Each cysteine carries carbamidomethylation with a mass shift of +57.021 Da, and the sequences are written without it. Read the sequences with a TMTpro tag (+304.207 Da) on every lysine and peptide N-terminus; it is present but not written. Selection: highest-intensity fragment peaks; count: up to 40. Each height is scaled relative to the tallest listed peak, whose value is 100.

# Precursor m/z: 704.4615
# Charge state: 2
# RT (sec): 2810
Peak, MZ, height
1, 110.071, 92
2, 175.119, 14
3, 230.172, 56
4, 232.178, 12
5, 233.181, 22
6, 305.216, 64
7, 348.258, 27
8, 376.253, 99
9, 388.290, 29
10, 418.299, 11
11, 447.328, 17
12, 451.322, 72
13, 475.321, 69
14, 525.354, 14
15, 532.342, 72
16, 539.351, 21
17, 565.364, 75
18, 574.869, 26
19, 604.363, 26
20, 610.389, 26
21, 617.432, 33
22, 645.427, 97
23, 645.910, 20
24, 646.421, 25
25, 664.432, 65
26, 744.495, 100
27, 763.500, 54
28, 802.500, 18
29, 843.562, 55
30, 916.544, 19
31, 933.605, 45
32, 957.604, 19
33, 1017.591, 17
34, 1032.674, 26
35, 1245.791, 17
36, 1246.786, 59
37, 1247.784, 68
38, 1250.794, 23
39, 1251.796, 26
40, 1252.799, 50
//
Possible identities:
1. AVGIVVNK | 0.99
Modifications: only the fixed ones | Calculated mass: 1406.9106 Da | Precursor mass error: -1.5 ppm | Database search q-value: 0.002 | Taxon: Homo sapiens | Precursor neutral mass: 1406.908 Da | Specificity: one end was not made by the enzyme
Peaks accounted for: intact tag (305.216), a_1 (348.258), b_1 (376.253), a_2 (447.328), y_1 (451.322), b_2 (475.321), b_3 (532.342), y_2 (565.364), a_4 (617.432), b_4 (645.427), y_3-H2O (646.421), y_3 (664.432), b_5 (744.495), y_4 (763.500), b_6 (843.562), y_6 (933.605), b_7 (957.604), y_7 (1032.674)

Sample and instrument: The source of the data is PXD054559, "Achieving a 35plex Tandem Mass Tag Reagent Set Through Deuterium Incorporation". Sample source (organism): Homo sapiens. Peptides were produced with trypsin as the protease. The experiment used HCD for fragmentation.